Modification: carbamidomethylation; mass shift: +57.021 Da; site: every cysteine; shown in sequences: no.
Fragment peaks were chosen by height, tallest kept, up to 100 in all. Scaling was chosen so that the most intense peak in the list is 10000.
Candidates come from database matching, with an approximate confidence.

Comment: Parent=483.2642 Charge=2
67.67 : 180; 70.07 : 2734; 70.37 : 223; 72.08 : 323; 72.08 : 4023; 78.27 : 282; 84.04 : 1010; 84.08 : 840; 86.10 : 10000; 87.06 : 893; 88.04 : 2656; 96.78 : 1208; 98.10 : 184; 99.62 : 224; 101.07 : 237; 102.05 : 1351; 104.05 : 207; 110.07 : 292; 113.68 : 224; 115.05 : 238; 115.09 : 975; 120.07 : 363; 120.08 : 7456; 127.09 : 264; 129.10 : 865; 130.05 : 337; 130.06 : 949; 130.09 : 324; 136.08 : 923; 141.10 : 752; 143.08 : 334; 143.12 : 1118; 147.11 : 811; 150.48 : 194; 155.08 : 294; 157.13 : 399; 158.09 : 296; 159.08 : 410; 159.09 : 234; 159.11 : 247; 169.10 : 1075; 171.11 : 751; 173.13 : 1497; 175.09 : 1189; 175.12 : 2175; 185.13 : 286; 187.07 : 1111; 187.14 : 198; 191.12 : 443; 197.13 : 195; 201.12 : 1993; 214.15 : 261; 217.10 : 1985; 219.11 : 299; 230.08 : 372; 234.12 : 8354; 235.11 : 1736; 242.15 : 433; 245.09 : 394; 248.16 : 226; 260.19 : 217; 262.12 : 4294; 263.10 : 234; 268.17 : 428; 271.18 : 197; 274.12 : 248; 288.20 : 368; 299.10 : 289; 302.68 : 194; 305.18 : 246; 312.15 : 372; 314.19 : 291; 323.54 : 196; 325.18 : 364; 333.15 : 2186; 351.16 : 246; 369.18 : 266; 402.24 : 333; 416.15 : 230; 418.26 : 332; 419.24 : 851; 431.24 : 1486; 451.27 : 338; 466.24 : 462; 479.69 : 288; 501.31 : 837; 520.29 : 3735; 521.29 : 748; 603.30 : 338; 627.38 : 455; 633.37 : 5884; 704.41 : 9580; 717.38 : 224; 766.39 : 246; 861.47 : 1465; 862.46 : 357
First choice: NFALTMLR [99%]
Chemical formula: C43H72N12O11S
Theoretical neutral mass: 964.5164 Da
Share of listed intensity explained: 54%
Precursor neutral mass: 964.514 Da
Residues whose order the peaks leave open: N1-F2
Matched peaks: immonium L/I 86.10; a1 87.06; immonium M 104.05; immonium F 120.08; AL-CO internal 157.13; y1-NH3 158.09; y1 175.12; AL internal 185.13; FA-CO internal 191.12; FA internal 219.11; a2 234.12; b2-NH3 245.09; b2 262.12; y2-NH3 271.18; y2 288.20; b3 333.15; y3 419.24; y4 520.29; y5 633.37; y6 704.41

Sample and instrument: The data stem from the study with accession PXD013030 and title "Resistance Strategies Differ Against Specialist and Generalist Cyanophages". Sample conditions: organism: Synechococcus; treatment: cyanophage infection. Peptides were generated by digestion with trypsin. Instrument: Q Exactive (fragmentation by HCD).